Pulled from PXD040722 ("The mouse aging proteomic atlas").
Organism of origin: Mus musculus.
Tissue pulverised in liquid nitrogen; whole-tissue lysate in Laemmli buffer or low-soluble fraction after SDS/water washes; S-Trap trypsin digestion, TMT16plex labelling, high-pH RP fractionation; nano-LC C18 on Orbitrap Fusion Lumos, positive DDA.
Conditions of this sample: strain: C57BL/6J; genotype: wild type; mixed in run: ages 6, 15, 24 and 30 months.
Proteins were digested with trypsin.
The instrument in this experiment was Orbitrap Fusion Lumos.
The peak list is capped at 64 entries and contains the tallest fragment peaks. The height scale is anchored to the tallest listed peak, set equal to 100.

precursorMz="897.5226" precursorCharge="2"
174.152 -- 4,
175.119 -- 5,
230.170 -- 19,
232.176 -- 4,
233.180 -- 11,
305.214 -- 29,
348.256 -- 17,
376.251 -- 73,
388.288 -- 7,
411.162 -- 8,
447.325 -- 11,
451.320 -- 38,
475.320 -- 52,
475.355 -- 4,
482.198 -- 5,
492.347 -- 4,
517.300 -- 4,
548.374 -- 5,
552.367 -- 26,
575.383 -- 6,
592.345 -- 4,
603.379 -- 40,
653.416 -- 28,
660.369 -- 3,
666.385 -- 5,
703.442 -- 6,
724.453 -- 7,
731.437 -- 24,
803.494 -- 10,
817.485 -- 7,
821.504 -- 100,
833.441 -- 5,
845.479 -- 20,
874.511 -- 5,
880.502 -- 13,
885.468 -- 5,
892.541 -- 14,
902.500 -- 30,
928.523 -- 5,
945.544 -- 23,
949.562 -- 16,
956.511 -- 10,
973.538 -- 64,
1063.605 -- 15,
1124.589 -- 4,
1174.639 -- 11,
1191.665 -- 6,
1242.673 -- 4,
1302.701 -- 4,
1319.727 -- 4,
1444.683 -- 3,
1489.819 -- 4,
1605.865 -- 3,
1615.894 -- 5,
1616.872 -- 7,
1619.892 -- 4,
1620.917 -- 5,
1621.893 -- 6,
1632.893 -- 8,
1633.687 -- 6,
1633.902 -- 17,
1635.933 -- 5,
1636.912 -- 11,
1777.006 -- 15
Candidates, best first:
#1 (+304.21)-AVQQNGAPATTK(+304.21), near certain
Share of listed intensity explained: 77% | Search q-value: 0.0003 | Protein: Very long chain fatty acid elongase 1 (Elovl1, Q9JLJ5) | Protein positions: 264-275 | Species: Mus musculus | Observed mass: 1793.031 Da
Assignments: 451.32 -> y1+ +K(+304.21), 552.37 -> y2+ +T, 653.42 -> y3+ +T, 724.45 -> y4+ +A, 821.50 -> y5+ +P, 892.54 -> y6+ +A, 949.56 -> y7+ +G, 1063.61 -> y8+ +N, 1191.67 -> y9+ +Q, 1319.73 -> y10+ +Q, 660.37 -> y10++, 376.25 -> b1+ +(+304.21)-A, 475.32 -> b2+ +V, 603.38 -> b3+ +Q, 731.44 -> b4+ +Q, 845.48 -> b5+ +N, 902.50 -> b6+ +G, 973.54 -> b7+ +A, 1242.67 -> b10+ +PAT, 803.49 -> y5-H2O+, 1174.64 -> y9-NH3+, 1302.70 -> y10-NH3+, 885.47 -> b6-NH3+, 956.51 -> b7-NH3+, 348.26 -> a1+, 447.33 -> a2+, 575.38 -> a3+, 703.44 -> a4+, 817.49 -> a5+, 874.51 -> a6+, 945.54 -> a7+, 305.21 -> intact tag